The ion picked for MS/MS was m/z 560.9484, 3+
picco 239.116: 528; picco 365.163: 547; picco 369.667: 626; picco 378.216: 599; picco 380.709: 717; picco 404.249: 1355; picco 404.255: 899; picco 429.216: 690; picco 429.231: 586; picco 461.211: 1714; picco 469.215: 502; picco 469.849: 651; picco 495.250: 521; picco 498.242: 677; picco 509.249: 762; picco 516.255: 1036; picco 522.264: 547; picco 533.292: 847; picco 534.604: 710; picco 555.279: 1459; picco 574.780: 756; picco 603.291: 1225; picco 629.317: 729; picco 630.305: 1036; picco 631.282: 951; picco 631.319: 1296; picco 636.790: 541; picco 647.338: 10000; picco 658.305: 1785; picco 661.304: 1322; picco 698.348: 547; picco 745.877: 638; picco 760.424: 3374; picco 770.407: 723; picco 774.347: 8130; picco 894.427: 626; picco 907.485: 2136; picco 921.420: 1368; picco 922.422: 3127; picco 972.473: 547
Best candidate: RNGTSSGNFLNELSGK
Assignment confidence: firm
Mods: none | Chemical formula: C69H113N23O26 | Matched intensity: 67% | Backbone bonds with an ion: 8 of 15 | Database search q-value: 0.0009 | Source protein: SusC-like TonB-dependent receptor (Fjoh_0403, A5FMY7) | Protein's organism: Flavobacterium johnsoniae | Neutral mass: 1679.823 Da | Residues whose order the peaks leave open: R1-T4, G7-N8, L13-K16
Assigned peaks: y4 404.249, y5 +E 533.292, y6 +N 647.338, y7 +L 760.424, y7 2+ 380.709, y8 +F 907.485, b4 429.216, b5 +S 516.255, b6 +S 603.291, b8 +GN 774.347, b9 +F 921.420, b9 2+ 461.211, b11 2+ +LN 574.780, y6-H2O 629.317, y6-NH3 630.305, b5-H2O 498.242, b10-NH3 2+ 509.249, prec-NH3 3+ 555.279

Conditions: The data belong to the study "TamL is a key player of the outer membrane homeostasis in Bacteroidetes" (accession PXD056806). organism=Flavobacterium johnsoniae. Conditions of this sample: medium: CYE medium. Protein digestion was performed with trypsin. The peptides were measured on timsTOF Pro.